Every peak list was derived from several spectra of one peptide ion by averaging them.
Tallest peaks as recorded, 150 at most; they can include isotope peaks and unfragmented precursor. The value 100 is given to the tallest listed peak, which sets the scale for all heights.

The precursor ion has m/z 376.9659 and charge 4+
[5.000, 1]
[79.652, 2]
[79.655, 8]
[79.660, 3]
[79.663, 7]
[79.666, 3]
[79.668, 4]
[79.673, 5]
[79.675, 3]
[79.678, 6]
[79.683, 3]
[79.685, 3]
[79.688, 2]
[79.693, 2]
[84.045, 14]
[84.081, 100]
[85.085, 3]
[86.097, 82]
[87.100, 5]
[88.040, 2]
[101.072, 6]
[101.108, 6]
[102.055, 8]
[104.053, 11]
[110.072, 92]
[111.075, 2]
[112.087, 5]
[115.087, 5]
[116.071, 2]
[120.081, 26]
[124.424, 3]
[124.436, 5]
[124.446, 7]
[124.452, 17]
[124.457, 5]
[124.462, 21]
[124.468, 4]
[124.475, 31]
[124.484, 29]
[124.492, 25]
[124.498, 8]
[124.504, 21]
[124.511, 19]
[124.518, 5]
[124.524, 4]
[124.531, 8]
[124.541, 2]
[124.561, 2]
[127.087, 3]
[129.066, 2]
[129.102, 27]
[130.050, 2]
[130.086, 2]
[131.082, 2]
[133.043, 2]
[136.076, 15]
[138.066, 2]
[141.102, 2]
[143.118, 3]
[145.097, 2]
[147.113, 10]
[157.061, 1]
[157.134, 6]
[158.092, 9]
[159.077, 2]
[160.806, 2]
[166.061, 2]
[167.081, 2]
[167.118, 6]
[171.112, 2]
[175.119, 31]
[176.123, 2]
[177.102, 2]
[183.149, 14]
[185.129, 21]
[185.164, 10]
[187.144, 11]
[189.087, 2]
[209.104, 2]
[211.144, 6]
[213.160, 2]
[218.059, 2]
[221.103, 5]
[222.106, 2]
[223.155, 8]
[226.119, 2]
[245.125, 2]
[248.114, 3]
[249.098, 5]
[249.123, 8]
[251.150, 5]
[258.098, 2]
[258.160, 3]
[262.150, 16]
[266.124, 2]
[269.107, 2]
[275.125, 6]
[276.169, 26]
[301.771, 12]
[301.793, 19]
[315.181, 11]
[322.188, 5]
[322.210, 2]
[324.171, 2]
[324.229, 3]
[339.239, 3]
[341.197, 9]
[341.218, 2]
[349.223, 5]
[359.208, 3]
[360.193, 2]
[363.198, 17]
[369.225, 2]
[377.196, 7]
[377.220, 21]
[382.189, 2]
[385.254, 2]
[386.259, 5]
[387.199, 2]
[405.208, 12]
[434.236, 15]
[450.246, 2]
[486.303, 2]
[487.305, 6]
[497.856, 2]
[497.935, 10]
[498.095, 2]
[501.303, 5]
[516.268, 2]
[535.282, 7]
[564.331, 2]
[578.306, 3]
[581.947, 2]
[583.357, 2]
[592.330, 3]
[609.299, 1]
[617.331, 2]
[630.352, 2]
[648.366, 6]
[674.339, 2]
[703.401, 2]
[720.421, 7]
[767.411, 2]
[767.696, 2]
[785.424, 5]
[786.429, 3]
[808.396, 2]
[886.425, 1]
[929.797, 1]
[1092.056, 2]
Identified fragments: [(175.119, "y1"), (262.150, "y2"), (363.198, "y3"), (434.236, "y4"), (535.282, "y5"), (648.366, "y6"), (785.424, "y7"), (339.239, "b3"), (583.357, "b5"), (720.421, "b6"), (158.092, "y1-NH3"), (245.125, "y2-NH3"), (630.352, "y6-H2O"), (767.411, "y7-H2O"), (322.210, "b3-NH3"), (703.401, "b6-NH3"), (101.108, "a1"), (324.229, "internal PLL"), (382.189, "internal LMH"), (592.330, "internal PLLMH"), (84.081, "Imm-K-NH3"), (86.097, "Imm-L/I"), (104.053, "Imm-M"), (110.072, "Imm-H"), (112.087, "Imm-R-NH3"), (85.085, "Imm-K-NH3 isotope"), (87.100, "Imm-L/I isotope"), (111.075, "Imm-H isotope"), (176.123, "y1 isotope"), (786.429, "y7 isotope")]
Plausible peptides: {"KPLLMHHITATSR": "99%"}
PTMs: none; Calculated mass: 1503.8344 Da; Explained intensity: 37%; Bonds covered: 9 of 12; Source protein: Aldehyde reductase Ahr (ahr, P27250); Residues: 159-171

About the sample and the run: Species: Escherichia coli. Spectra were acquired by HCD fragmentation.